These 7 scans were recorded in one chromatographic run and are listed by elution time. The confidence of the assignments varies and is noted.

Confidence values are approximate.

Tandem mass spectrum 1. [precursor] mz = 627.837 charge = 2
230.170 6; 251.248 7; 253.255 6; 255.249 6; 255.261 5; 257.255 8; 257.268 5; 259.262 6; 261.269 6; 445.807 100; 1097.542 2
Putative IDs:
1. [+229.1629]-NGGFNC[+57.0215]K[+229.1629] [60%]
Fragment assignments: 230.170 -> intact tag

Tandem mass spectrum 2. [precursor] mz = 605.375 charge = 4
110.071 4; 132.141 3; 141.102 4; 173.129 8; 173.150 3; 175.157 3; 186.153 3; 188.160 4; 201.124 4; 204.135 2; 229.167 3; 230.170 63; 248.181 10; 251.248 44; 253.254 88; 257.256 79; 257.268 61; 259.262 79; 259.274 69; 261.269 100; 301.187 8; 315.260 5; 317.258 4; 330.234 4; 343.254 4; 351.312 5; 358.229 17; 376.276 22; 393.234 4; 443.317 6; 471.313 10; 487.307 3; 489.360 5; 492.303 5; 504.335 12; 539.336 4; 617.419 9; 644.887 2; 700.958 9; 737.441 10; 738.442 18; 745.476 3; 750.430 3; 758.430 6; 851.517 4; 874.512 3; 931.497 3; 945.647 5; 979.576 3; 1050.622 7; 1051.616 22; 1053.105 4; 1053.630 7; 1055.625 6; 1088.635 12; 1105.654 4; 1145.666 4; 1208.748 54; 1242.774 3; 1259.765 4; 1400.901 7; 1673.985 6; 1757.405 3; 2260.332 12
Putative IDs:
1. [+229.1629]-LK[+229.1629]ESGDK[+229.1629]VEQLQK[+229.1629] [90%]
Fragment assignments: 230.170 -> intact tag, 315.260 -> a1, 343.254 -> b1, 376.276 -> y1, 487.307 -> b5++, 504.335 -> y2, 617.419 -> y3, 745.476 -> y4, 874.512 -> y5, 1088.635 -> b6

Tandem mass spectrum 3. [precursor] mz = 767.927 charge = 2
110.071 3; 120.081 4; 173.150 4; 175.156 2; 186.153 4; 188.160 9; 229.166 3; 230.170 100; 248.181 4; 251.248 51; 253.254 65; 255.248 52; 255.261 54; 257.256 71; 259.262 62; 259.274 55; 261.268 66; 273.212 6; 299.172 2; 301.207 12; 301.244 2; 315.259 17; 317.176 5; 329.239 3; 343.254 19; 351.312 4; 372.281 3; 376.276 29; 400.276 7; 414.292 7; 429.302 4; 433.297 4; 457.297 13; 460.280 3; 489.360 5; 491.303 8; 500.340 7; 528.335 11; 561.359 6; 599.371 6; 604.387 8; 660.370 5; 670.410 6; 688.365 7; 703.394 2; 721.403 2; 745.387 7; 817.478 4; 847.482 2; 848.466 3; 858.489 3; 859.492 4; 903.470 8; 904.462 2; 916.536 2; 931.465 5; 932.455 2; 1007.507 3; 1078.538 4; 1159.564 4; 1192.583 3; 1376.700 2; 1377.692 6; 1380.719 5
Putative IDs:
1. [+229.1629]-LNAC[+57.0215]GWIDK[+229.1629] [99%]
Fragment assignments: 230.170 -> intact tag, 315.259 -> a1, 343.254 -> b1, 376.276 -> y1, 429.302 -> a2, 457.297 -> b2, 491.303 -> y2, 500.340 -> a3, 528.335 -> b3, 604.387 -> y3, 660.370 -> a4, 688.365 -> b4, 745.387 -> b5, 847.482 -> y5, 903.470 -> a6, 931.465 -> b6

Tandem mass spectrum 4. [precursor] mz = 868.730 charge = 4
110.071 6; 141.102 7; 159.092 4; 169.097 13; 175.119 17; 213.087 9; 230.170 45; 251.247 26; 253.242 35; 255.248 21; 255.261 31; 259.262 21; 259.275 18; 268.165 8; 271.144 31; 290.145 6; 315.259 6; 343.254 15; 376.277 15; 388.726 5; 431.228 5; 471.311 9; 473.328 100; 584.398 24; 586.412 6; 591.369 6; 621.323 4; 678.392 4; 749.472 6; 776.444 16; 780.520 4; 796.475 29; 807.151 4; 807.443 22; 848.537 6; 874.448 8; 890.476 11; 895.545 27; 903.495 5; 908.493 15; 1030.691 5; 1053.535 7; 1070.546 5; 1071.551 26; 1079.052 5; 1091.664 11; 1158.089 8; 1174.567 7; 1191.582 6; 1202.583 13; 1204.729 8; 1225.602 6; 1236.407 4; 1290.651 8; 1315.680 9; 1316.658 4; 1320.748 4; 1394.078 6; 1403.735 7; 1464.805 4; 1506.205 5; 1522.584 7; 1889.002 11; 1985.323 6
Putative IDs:
1. [+229.1629]-LQLPDVPVIYHDNATYSTAQPAVYIPK[+229.1629] [90%]
Fragment assignments: 110.071 -> imm. H, 230.170 -> intact tag, 268.165 -> internal PAV, 315.259 -> a1, 343.254 -> b1, 376.277 -> y1, 431.228 -> internal PAVY, 471.311 -> b2, 473.328 -> y2, 584.398 -> b3, 586.412 -> y3, 749.472 -> y4, 796.475 -> b5, 848.537 -> y5, 895.545 -> b6, 1091.664 -> b8, 1889.002 -> b15-NH3

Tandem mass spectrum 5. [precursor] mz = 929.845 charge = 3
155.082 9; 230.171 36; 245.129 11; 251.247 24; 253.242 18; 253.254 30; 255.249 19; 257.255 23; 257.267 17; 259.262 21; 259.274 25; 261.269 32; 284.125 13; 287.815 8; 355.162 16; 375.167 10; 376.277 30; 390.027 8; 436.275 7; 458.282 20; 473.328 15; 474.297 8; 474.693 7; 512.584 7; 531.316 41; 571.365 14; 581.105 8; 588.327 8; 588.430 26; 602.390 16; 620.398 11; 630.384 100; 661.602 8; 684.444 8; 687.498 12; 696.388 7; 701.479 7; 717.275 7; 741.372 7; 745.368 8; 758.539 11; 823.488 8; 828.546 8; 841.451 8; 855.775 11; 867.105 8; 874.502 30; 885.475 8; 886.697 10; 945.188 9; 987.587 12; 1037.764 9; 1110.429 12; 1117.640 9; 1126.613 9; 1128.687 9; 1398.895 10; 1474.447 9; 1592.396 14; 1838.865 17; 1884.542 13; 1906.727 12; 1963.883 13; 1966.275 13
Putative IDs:
1. [+229.1629]-LMGVPFIEAPGEAEAQC[+57.0215]AVLVK[+229.1629] [90%]
Fragment assignments: 230.171 -> intact tag, 284.125 -> internal PGE, 355.162 -> internal EAPG, 376.277 -> y1, 474.297 -> b2, 531.316 -> b3, 588.430 -> y3, 602.390 -> a4, 630.384 -> b4, 687.498 -> y4, 758.539 -> y5, 874.502 -> b6, 987.587 -> b7

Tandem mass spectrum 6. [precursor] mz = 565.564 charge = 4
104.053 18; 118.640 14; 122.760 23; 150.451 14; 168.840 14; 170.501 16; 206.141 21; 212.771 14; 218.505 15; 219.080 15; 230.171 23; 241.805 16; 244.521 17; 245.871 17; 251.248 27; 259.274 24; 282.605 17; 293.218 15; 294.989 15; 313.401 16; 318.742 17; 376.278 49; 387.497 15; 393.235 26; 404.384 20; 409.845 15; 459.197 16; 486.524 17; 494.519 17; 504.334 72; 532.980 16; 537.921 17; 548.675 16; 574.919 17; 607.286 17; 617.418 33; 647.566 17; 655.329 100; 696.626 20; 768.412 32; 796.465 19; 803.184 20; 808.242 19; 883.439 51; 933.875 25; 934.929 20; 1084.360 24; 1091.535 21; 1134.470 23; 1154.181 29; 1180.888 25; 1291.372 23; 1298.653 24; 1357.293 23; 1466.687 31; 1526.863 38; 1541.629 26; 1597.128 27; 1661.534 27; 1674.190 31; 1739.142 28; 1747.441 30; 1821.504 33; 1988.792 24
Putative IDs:
1. [+229.1629]-YFDLDESMLLSVIQK[+229.1629] [99%]
Fragment assignments: 104.053 -> imm. M, 230.171 -> intact tag, 376.278 -> y1, 393.235 -> b1, 504.334 -> y2, 617.418 -> y3, 655.329 -> b3, 768.412 -> b4, 883.439 -> b5

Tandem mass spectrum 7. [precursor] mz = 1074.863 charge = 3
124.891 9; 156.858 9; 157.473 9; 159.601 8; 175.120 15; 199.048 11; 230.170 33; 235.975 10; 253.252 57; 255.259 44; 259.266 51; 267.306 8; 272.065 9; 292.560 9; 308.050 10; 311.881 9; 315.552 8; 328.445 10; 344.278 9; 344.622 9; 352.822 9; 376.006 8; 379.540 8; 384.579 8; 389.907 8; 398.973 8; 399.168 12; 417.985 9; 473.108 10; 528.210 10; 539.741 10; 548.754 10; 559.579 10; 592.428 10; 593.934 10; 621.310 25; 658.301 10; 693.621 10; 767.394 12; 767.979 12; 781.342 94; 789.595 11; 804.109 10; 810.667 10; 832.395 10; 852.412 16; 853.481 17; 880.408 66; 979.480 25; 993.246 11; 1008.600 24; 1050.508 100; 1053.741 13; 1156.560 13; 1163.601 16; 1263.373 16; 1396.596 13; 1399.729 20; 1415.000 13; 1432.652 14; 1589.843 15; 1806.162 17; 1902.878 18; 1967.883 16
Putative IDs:
1. [+229.1629]-FEDC[+57.0215]VVALMMPWDEFDAYELK[+229.1629]R [90%]
Fragment assignments: 175.120 -> y1, 230.170 -> intact tag, 399.168 -> internal PWD, 528.210 -> internal PWDE, 621.310 -> b3, 781.342 -> b4, 852.412 -> a5, 880.408 -> b5, 979.480 -> b6, 1008.600 -> y6, 1050.508 -> b7, 1163.601 -> b8

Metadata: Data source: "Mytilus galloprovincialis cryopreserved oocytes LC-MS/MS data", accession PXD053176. Biological source: Mytilus galloprovincialis. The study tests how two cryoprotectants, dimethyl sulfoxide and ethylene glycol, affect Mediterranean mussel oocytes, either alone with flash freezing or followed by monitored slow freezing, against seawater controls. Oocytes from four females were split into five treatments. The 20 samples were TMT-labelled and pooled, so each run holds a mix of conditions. Sample conditions: material: oocytes; multiplexed conditions: seawater control, DMSO 1.5 M, ethylene glycol 1.5 M, each cryoprotectant with flash freezing or monitored slow freezing; fraction: 6. Enzyme used for proteolysis: trypsin. Acquired on LTQ Orbitrap Elite.